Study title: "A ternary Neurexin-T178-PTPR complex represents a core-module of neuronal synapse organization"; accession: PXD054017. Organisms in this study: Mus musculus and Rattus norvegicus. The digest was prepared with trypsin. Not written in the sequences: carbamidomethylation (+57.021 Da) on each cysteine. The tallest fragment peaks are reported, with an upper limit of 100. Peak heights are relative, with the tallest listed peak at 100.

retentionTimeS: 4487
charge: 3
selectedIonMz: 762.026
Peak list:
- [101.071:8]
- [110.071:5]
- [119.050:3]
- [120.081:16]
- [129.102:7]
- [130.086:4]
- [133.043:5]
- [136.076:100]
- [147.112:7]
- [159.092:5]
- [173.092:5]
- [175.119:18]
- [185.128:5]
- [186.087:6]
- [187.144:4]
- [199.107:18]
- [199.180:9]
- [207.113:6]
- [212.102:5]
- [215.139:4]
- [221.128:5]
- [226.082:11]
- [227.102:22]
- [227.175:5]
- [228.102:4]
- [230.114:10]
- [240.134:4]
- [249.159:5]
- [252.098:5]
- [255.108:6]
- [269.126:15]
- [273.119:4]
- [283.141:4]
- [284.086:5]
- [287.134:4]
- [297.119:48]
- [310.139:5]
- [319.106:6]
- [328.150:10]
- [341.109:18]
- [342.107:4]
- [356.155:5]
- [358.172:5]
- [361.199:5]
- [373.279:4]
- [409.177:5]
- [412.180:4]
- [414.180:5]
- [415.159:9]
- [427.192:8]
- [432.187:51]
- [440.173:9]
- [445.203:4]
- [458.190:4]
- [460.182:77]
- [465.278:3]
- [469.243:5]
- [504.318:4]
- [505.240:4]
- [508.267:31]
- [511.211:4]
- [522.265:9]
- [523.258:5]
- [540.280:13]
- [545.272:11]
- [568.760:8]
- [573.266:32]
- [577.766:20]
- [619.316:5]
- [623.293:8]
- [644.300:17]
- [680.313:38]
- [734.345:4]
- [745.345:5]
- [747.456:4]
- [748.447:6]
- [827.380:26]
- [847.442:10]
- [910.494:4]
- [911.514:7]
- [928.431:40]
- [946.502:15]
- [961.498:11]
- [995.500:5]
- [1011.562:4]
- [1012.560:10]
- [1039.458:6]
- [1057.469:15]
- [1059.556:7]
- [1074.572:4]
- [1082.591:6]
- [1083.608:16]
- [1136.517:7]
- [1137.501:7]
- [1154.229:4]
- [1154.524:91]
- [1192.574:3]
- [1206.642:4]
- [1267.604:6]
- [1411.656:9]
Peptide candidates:
1) (pyro)-QNAYIATQGSLPETFGDFWR, high, 99%
PTMs: cyclisation to pyroglutamate on the N-terminus | Calculated mass: 2283.0596 Da | Explained intensity: 70% | Cleavages seen: 17 of 19 | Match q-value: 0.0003 | Precursor neutral mass: 2283.056 Da
Peak annotations:
ion	m/z
y1	175.119
y2	361.199
y3	508.267
y4	623.293
y5	680.313
y6	827.380
y7	928.431
y8	1057.469
y9	1154.524
y9^2	577.766
y10	1267.604
y12	1411.656
b2	226.082
b3	297.119
b4	460.182
b5	573.266
b6	644.300
b7	745.345
y8-H2O	1039.458
y9-H2O	1136.517
y9-NH3	1137.501
y9-H2O^2	568.760
a3	269.126
a4	432.187
a5	545.272
int. AT	173.092
int. IA	185.128
int. NA	186.087
int. PE-CO	199.107
int. TQ-H2O	212.102
int. PE	227.102
int. TQ	230.114
int. QGS-H2O	255.108
int. QGS	273.119
int. TQG	287.134
int. PET-H2O	310.139
int. PET	328.150
int. ATQG	358.172
immonium Q	101.071
immonium F	120.081
immonium Y	136.076
immonium W	159.092